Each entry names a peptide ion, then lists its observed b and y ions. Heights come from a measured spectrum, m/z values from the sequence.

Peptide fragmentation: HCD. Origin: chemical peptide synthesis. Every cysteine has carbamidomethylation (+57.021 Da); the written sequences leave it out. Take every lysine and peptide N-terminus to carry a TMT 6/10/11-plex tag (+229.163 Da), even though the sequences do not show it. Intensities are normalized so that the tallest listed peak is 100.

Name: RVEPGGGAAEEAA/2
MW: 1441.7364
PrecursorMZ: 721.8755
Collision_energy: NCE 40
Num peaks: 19
161.09 23 y2
386.27 17 b1
413.24 4 b6++
441.75 31 b7++
477.27 70 b8++
485.34 6 b2
512.79 75 b9++
577.31 100 b10++
614.38 32 b3
641.83 54 b11++
677.35 5 b12++
768.46 4 b5
825.48 5 b6
829.37 4 y10
882.50 13 b7
953.54 18 b8
1024.57 15 b9
1153.62 16 b10
1282.66 3 b11

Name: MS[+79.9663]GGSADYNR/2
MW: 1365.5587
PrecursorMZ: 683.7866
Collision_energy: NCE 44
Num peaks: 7
175.12 100 y1
289.16 10 y2
361.21 31 b1
452.23 100 y3
567.25 7 y4
839.36 8 y8
915.35 5 b7

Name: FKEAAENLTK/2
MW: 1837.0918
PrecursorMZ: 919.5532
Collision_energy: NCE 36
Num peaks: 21
376.28 100 y1
377.24 17 b1
477.32 46 y2
590.41 19 y3
624.85 25 b7++
681.40 11 b8++
704.45 34 y4
731.44 24 y9++
734.50 27 b2
833.49 25 y5
863.54 42 b3
904.53 28 y6
934.58 32 b4
975.57 37 y7
1005.61 29 b5
1104.61 19 y8
1134.66 51 b6
1248.70 41 b7
1361.78 23 b8
1461.87 10 y9
1462.83 26 b9

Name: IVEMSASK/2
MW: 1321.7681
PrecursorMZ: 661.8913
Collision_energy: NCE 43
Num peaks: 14
343.25 100 b1
376.28 32 y1
442.32 40 b2
463.31 32 y2
534.34 19 y3
571.37 52 b3
621.38 24 y4
702.41 16 b4
752.42 18 y5
789.44 14 b5
860.47 6 b6
881.46 14 y6
947.51 3 b7
980.53 17 y7

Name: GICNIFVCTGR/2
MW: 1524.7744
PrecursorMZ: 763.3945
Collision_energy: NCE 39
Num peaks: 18
175.12 49 y1
232.14 13 y2
287.19 66 b1
333.19 19 y3
400.28 48 b2
493.22 25 y4
560.31 30 b3
592.29 17 y5
674.35 100 b4
739.36 30 y6
787.43 80 b5
852.44 17 y7
934.50 62 b6
966.48 16 y8
1033.57 26 b7
1126.51 27 y9
1193.60 5 b8
1239.60 7 y10

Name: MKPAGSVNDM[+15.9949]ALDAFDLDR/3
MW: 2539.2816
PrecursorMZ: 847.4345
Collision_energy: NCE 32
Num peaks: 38
175.12 44 y1
290.15 4 y2
333.17 1 y5++
359.74 20 b2++
361.21 8 b1
403.23 40 y3
408.26 1 b3++
443.78 10 b4++
472.29 8 b5++
515.81 33 b6++
518.26 6 y4
565.34 30 b7++
622.37 29 b8++
665.33 8 y5
679.88 100 b9++
718.47 13 b2
736.36 51 y6
753.40 19 b10++
788.92 18 b11++
845.46 7 b12++
851.39 28 y7
886.56 3 b4
902.97 17 b13++
938.49 5 b14++
943.58 3 b5
964.47 20 y8
1030.61 6 b6
1035.51 23 y9
1069.54 5 b16++
1090.55 2 y18++
1129.68 6 b7
1182.55 7 y10
1183.59 8 b18++
1243.72 3 b8
1297.57 3 y11
1358.75 3 b9
1411.62 3 y12
1822.83 1 y17

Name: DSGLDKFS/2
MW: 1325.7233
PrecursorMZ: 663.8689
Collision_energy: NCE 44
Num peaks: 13
106.05 1 y1
345.20 100 b1
363.21 2 y4++
432.23 36 b2
489.25 56 b3
537.81 7 b6++
602.33 26 b4
610.38 42 y3
717.36 94 b5
725.40 8 y4
838.49 2 y5
895.51 3 y6
982.54 8 y7

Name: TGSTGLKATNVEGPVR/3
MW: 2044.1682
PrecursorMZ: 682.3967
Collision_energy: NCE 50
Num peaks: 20
175.12 100 y1
186.12 9 y3++
274.19 6 y2
331.22 20 b1
371.24 11 y3
388.24 15 b2
428.26 80 y4
475.27 21 b3
552.34 16 b7++
557.30 9 y5
576.32 18 b4
587.86 5 b8++
633.34 39 b5
638.39 3 b9++
656.37 6 y6
695.41 9 b10++
746.42 20 b6
770.42 6 y7
871.46 4 y8
942.50 8 y9

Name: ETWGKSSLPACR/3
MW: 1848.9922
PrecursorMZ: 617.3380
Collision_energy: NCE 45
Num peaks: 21
175.12 100 y1
335.15 15 y2
359.21 81 b1
406.19 10 y3
460.26 55 b2
503.24 85 y4
530.81 21 b5++
574.33 37 y8++
602.84 11 y9++
616.32 19 y5
617.85 57 b7++
646.34 19 b3
695.88 4 y10++
703.36 40 b4
746.40 7 y11++
758.43 3 b10++
790.39 31 y7
838.45 4 b11++
1147.65 4 b6
1204.67 7 y9
1390.75 2 y10

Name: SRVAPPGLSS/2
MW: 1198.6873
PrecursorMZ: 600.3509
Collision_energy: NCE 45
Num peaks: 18
106.05 24 y1
193.08 48 y2
317.20 11 b1
370.73 100 b5++
419.26 53 b6++
447.77 87 b7++
460.24 19 y5
473.30 45 b2
504.31 10 b8++
547.83 5 b9++
557.29 48 y6
572.37 18 b3
643.41 26 b4
740.46 6 b5
837.51 8 b6
883.50 2 y9
894.54 65 b7
1007.62 2 b8

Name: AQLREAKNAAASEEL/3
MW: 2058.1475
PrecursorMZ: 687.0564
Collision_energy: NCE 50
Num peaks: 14
132.10 73 y1
261.14 1 y2
301.21 68 b1
349.73 13 b4++
414.25 5 b5++
429.27 100 b2
449.77 2 b6++
542.35 30 b3
581.32 3 y9++
685.42 19 b8++
720.94 9 b9++
756.46 6 b10++
827.49 4 b5
898.53 20 b6

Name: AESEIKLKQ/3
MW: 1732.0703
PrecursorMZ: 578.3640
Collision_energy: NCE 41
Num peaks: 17
147.08 24 y1
301.21 42 b1
430.25 53 b2
487.84 13 y4++
504.33 57 y2
517.28 27 b3
544.38 27 y5++
558.84 44 b6++
608.91 8 y6++
615.38 18 b7++
617.42 47 y3
646.32 100 b4
652.42 28 y7++
716.94 49 y8++
759.41 63 b5
974.68 21 y4
1116.67 8 b6